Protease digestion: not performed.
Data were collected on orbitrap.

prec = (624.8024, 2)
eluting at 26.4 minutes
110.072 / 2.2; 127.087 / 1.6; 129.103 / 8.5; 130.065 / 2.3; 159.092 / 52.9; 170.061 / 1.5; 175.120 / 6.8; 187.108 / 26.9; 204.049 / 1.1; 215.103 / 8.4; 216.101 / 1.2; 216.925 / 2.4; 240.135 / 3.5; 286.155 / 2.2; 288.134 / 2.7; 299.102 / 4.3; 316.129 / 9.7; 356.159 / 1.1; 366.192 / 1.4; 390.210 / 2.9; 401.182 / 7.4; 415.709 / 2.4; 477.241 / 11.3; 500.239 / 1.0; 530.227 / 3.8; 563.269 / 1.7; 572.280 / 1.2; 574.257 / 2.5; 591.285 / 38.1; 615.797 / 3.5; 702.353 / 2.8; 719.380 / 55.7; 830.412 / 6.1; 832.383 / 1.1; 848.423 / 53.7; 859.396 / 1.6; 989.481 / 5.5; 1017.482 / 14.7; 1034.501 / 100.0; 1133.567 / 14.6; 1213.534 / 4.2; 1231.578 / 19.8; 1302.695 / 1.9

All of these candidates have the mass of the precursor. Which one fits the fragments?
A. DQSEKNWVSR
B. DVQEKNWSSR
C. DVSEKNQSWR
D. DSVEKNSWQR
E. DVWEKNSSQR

Candidate E. b and y ions matched: 2 for A, 4 for B, 4 for C, 2 for D and 12 for E.

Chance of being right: 99%
Interpreted peaks: 159.09 imm(W), 175.12 y1, 187.11 a2, 215.10 b2, 286.16 y2-NH3, 288.13 int. WE-CO, 316.13 int. WE, 390.21 y3, 401.18 b3, 415.71 y7-H2O²⁺, 477.24 y4, 530.23 b4, 574.26 y5-NH3, 591.29 y5, 615.80 p-H2O²⁺, 702.35 y6-NH3, 719.38 y6, 830.41 y7-H2O, 848.42 y7, 859.40 b7, 1017.48 y8-NH3, 1034.50 y8, 1133.57 y9